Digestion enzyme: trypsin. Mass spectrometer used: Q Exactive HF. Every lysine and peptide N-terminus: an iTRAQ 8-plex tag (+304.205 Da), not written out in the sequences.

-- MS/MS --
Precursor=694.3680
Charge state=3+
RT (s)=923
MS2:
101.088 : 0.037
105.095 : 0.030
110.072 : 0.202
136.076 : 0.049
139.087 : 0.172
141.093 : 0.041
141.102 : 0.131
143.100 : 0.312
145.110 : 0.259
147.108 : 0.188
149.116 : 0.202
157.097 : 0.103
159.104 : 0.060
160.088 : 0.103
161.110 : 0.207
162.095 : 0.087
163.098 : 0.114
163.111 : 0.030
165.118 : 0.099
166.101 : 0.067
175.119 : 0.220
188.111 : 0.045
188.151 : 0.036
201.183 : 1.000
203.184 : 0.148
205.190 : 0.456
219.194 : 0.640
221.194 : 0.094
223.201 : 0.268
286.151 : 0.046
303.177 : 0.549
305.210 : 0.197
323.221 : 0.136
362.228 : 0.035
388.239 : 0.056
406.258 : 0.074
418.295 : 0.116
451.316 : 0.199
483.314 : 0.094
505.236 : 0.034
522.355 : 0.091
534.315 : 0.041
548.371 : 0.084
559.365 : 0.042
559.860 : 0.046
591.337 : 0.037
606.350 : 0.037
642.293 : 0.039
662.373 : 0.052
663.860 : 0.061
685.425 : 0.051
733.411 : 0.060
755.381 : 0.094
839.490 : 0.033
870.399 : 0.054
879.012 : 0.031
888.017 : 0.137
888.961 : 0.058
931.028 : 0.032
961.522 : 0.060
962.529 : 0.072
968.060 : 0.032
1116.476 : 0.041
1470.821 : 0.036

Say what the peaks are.
y1+ 175.12, y2+ 303.18, y4+ 505.24, y5+ 642.29, y6+ 755.38, y7+ 870.40, y9+ 1116.48, b1+ 418.30, b3++ 483.31, b5++ 606.35, b6++ 663.86, y2-NH3+ 286.15, immonium H 110.07, intact tag 305.21

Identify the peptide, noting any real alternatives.
* IKDMDDLHSDQR (almost certain)

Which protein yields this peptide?
Solute carrier family 3 member 2a (A0A3Q1GW80), residues 277 to 288.

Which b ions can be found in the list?
b1, b3, b5 and b6.